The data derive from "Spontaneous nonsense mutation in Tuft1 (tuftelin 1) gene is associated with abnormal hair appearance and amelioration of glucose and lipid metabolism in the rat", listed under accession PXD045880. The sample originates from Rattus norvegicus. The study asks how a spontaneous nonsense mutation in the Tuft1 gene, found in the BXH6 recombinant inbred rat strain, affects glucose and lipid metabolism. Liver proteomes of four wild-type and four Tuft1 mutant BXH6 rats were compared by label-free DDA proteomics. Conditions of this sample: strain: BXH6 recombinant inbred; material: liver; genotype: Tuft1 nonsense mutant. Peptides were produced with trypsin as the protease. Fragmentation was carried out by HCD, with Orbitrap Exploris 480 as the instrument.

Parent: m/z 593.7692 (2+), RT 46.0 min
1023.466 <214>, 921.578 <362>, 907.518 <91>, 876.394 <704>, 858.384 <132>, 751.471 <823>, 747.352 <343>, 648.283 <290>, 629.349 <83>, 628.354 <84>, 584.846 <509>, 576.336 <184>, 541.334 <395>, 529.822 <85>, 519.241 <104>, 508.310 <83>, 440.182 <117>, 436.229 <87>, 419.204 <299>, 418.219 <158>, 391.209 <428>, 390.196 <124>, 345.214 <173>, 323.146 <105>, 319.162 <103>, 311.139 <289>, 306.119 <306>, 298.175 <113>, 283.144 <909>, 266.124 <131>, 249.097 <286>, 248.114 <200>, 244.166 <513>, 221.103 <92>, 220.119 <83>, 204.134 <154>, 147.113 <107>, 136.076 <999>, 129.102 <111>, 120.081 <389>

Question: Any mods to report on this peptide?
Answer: Negative.

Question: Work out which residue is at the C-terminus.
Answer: Lysine, i.e. K.

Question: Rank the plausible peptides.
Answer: YFEVEEADGK
Match probability: 0.99

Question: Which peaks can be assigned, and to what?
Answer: imm F (120.08), y1-H2O (129.10), imm Y (136.08), y1 (147.11), y2 (204.13), a2 (283.14), b2 (311.14), y3 (319.16), y4 (390.20), b3 (440.18), y5 (519.24), y6 (648.28), y7 (747.35), y8-H2O (858.38), y8 (876.39), y9 (1023.47)